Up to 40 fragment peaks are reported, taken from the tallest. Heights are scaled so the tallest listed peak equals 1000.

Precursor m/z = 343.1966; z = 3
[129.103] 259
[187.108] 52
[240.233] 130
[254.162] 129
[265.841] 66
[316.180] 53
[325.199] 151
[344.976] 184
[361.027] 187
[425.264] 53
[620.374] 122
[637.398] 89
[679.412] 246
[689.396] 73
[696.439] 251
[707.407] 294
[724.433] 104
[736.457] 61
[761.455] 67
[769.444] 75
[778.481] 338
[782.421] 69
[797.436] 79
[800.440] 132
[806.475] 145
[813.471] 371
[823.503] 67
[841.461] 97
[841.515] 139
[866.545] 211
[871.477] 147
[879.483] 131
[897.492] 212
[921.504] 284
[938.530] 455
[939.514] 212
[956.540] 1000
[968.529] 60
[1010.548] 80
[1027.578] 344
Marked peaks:
871.477 → y8+
254.162 → b2+ +RP
637.398 → b5+ +RAR
724.433 → b6+ +S
823.503 → b7+ +V
938.530 → b8+ +D
620.374 → b5-NH3+
707.407 → b6-NH3+
806.475 → b7-NH3+
921.504 → b8-NH3+
696.439 → a6+
1027.578 → precursor+
325.199 → int. PRA
Suggested sequence: RPRARSVDA
How sure: leaning
Other possibilities: RAPRRSVGE (doubtful)
Observed mass: 1026.568 Da

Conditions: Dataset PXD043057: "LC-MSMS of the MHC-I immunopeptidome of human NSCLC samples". Sampled organism(s): Homo sapiens. Sample details: material: lung tumor tissue; clinical group: non-small cell lung carcinoma; extract: MHC class I immunoprecipitation (W6/32), eluted peptides. Digestion protocol: none (no protease). Measured on orbitrap.